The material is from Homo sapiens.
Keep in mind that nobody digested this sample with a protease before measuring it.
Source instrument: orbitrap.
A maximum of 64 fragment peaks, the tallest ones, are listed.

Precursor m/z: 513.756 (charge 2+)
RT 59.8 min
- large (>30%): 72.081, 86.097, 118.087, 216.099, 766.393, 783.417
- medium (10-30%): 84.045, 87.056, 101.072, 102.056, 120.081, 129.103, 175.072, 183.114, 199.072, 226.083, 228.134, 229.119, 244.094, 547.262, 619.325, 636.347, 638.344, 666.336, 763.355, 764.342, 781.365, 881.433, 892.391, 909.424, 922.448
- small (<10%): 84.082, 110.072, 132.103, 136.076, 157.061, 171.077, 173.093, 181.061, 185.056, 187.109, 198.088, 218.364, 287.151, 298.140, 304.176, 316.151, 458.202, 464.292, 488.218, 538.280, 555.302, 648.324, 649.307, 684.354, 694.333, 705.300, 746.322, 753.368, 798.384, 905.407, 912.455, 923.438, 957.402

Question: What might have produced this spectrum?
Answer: NEFRFSQV
Estimated probability: 0.99

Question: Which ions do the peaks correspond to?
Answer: 783.417 -> y6 | 216.099 -> a2 | 72.081 -> immonium V | 118.087 -> y1 | 766.393 -> y6-NH3 | 87.056 -> a1 | 84.045 -> immonium E-H2O | 909.424 -> b7 | 120.081 -> immonium F | 101.072 -> immonium Q | 244.094 -> b2 | 781.365 -> b6 | 226.083 -> b2-H2O | 229.119 -> y2-NH3 | 102.056 -> immonium E | 666.336 -> a5 | 636.347 -> y5 | 619.325 -> y5-NH3 | 764.342 -> b6-NH3 | 547.262 -> b4 | 881.433 -> a7 | 228.134 -> y2-H2O | 892.391 -> b7-NH3 | 763.355 -> b6-H2O | 912.455 -> y7 | 753.368 -> a6 | 694.333 -> b5 | 316.151 -> y3-NH3 | 538.280 -> int. FRFS | 304.176 -> int. FR

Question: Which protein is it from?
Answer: Acid-sensing ion channel 1 (ASIC1, P78348), residues 96 to 103.